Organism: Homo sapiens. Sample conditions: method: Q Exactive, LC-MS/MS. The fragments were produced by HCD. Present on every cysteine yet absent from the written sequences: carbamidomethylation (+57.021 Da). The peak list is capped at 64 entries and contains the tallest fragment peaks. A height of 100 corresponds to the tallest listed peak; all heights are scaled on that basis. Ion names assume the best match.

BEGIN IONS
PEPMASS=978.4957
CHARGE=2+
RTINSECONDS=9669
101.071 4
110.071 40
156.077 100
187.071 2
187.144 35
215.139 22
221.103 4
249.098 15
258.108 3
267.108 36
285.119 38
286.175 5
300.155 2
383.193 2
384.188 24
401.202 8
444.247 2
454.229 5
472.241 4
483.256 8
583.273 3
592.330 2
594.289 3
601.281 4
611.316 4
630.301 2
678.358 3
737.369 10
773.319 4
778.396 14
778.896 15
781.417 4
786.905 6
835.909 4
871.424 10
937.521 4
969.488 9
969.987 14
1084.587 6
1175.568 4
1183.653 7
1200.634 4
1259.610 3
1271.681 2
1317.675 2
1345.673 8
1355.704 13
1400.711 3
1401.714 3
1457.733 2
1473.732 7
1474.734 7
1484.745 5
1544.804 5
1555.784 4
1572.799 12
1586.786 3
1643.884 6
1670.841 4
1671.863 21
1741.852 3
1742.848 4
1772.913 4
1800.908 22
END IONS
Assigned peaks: 156.077 (y1) | 285.119 (y2) | 384.188 (y3) | 483.256 (y4) | 611.316 (y5) | 781.417 (y7) | 937.521 (y8) | 1084.587 (y9) | 1183.653 (y10) | 592.330 (y10++) | 1355.704 (y12) | 678.358 (y12++) | 1484.745 (y13) | 1555.784 (y14) | 778.396 (y14++) | 835.909 (y15++) | 1741.852 (y16) | 871.424 (y16++) | 215.139 (b2) | 286.175 (b3) | 401.202 (b4) | 472.241 (b5) | 601.281 (b6) | 1175.568 (b11) | 1345.673 (b13) | 1473.732 (b14) | 737.369 (b14++) | 1572.799 (b15) | 786.905 (b15++) | 1671.863 (b16) | 1800.908 (b17) | 267.108 (y2-H2O) | 594.289 (y5-NH3) | 383.193 (b4-H2O) | 454.229 (b5-H2O) | 583.273 (b6-H2O) | 187.144 (a2) | 444.247 (a5) | 1317.675 (a13) | 1544.804 (a15) | 1772.913 (a17) | 969.488 (precursor-H2O++) | 969.987 (precursor-NH3++) | 187.071 (int. AD) | 258.108 (int. ADA) | 300.155 (int. LAD) | 101.071 (imm. Q) | 110.071 (imm. H) | 778.896 (y14++ isotope) | 1474.734 (b14 isotope) | 1742.848 (y16 isotope)
Candidate peptides:
1) TLADAEGDVFRGLQVVEH | 0.99
Mods: none; Elemental formula: C85H134N24O29; Share of listed intensity explained: 92%; Bond coverage: 14 of 17; Source protein: Methylmalonate-semialdehyde/malonate-semialdehyde dehydrogenase [acylating], mitochondrial (ALDH6A1, Q02252); Position in protein: 130-147; Precursor neutral mass: 1954.977 Da; Order not shown by the fragments: T1-L2, G7-D8, G12-L13